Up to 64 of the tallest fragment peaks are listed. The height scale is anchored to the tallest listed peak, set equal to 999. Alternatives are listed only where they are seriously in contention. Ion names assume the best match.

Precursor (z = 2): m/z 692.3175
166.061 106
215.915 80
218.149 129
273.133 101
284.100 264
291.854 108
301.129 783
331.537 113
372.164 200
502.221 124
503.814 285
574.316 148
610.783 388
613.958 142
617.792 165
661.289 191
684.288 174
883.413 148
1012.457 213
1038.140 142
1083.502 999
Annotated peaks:
  1083.502 y10
  301.129 b2
  610.783 y11^2+
  1012.457 y9
  372.164 b3
  574.316 y5
  218.149 y2
  273.133 a2
Proposed peptides:
1. YHAEGHDLQDAK (confidence 0.99)
Error: -0.8 ppm; Explained intensity: 59%; Bonds covered: 5 of 11; Stretches of unproven order: E4-D7, L8-D10, A11-K12

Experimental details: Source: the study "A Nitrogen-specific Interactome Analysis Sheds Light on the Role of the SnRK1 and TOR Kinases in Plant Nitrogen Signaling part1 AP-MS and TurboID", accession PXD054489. The sample was taken from Arabidopsis thaliana. The sample: strain: PSB-D cell culture; material: cell suspension culture cells. enzyme=trypsin. Spectra were acquired on Q Exactive.